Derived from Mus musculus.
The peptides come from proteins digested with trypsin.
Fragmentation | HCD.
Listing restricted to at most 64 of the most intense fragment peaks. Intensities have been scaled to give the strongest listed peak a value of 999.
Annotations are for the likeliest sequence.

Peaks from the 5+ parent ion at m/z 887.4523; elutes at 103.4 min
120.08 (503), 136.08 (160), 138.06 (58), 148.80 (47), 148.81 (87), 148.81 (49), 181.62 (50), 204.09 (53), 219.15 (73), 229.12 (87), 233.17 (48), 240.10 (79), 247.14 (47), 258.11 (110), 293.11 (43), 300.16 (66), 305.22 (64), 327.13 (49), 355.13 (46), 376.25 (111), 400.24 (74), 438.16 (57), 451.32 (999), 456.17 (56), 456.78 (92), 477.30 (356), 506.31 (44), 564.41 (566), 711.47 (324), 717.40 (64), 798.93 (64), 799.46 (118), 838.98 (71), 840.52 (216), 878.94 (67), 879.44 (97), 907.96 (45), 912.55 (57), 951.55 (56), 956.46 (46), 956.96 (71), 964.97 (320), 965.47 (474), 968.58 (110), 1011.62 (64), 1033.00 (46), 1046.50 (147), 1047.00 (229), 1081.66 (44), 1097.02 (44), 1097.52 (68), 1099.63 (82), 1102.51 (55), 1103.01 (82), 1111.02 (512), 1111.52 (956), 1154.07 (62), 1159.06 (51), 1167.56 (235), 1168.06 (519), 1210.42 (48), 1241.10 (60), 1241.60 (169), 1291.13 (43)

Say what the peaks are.
451.32,y1
564.41,y2
711.47,y3
840.52,y4
968.58,y5
1081.66,y6
376.25,b1
477.30,b2
799.46,b5
912.55,b6
1011.62,b7
717.40,b11^2
798.93,b12^2
878.94,b13^2
964.97,b15^2
1046.50,b16^2
1111.02,b17^2
1167.56,b18^2
1241.10,b19^2
951.55,y5-NH3
956.46,b15-NH3^2
1102.51,b17-NH3^2
1159.06,b18-NH3^2
219.15,int. FV-CO
229.12,int. VE
240.10,int. EQ-H2O
247.14,int. FV
258.11,int. EQ
293.11,int. YE
300.16,int. VEA
120.08,immonium F
136.08,immonium Y
305.22,tag ion
879.44,b13^2 M+1
956.96,b15-NH3^2 M+1
965.47,b15^2 M+1
1047.00,b16^2 M+1
1103.01,b17-NH3^2 M+1
1111.52,b17^2 M+1
1168.06,b18^2 M+1
1241.60,b19^2 M+1

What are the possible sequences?
(+304.21)-ATPPQIVNGNHYC(+57.02)GDYELFVEAVEQDTLQEFLK(+304.21), high, 99%

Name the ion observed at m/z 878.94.
The ion at m/z 878.94 is b13^2, corresponding to the first 13 residues (ATPPQIVNGNHYC), charge 2+.

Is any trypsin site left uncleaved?
No missed cleavages.